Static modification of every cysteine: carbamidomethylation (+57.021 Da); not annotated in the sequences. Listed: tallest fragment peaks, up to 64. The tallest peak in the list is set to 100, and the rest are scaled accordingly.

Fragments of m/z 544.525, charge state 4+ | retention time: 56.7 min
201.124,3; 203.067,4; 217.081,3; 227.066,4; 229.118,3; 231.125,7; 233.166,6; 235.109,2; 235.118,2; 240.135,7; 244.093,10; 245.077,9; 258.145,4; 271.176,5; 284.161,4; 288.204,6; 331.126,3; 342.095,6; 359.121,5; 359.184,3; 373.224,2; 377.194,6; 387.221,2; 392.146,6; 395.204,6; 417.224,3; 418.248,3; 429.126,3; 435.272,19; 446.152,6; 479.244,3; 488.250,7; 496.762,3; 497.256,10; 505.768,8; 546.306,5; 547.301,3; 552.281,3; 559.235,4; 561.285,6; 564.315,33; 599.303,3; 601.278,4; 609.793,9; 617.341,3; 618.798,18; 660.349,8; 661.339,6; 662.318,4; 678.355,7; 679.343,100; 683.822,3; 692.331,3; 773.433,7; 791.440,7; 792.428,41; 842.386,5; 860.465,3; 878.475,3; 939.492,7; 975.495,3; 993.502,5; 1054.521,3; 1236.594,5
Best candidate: EKHPSVLSDQDFIDEFLR
Assignment confidence: secure
Modifications: none
Elemental formula: C97H147N25O32
Intensity explained: 87%
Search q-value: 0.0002
Protein match: Possible lysine-specific histone demethylase 1-like (LOC113514762, A0ABM3MBA7)
Location: 168-185
Peak annotations:
201.124,3 = LS internal; 203.067,4 = SD internal; 217.081,3 = DE-CO internal; 227.066,4 = DE-H2O internal; 229.118,3 = ID internal; 231.125,7 = unknown; 233.166,6 = unknown; 235.109,2 = unknown; 235.118,2 = HP internal; 240.135,7 = b2-H2O; 244.093,10 = DQ internal; 245.077,9 = DE internal; 258.145,4 = b2; 271.176,5 = y2-NH3; 284.161,4 = PSV internal; 288.204,6 = y2; 331.126,3 = SDQ internal; 342.095,6 = unknown; 359.121,5 = DQD internal; 359.184,3 = unknown; 373.224,2 = unknown; 377.194,6 = b3-H2O; 387.221,2 = b7-H2O++; 392.146,6 = DEF internal; 395.204,6 = b3; 417.224,3 = unknown; 418.248,3 = y3-NH3; 429.126,3 = unknown; 435.272,19 = y3; 446.152,6 = SDQD internal; 479.244,3 = unknown; 488.250,7 = b9-H2O++; 496.762,3 = unknown; 497.256,10 = b9++; 505.768,8 = unknown; 546.306,5 = y4-H2O; 547.301,3 = unknown; 552.281,3 = b10-H2O++; 559.235,4 = unknown; 561.285,6 = b10++; 564.315,33 = y4; 599.303,3 = PSVLSD internal; 601.278,4 = unknown; 609.793,9 = b11-H2O++; 617.341,3 = unknown; 618.798,18 = b11++; 660.349,8 = b6-H2O; 661.339,6 = b6-NH3; 662.318,4 = y5-NH3; 678.355,7 = b6; 679.343,100 = y5; 683.822,3 = b12-NH3++; 692.331,3 = b12++; 773.433,7 = b7-H2O; 791.440,7 = b7; 792.428,41 = y6; 842.386,5 = unknown; 860.465,3 = b8-H2O; 878.475,3 = b8; 939.492,7 = y7; 975.495,3 = b9-H2O; 993.502,5 = b9; 1054.521,3 = y8; 1236.594,5 = b11

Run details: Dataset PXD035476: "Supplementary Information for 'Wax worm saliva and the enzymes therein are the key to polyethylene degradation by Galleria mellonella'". The sample was prepared from Galleria mellonella. Conditions of this sample: material: saliva; time: larva; medium: beeswax. The protein sample was treated with trypsin for digestion. MS instrument: Q Exactive HF.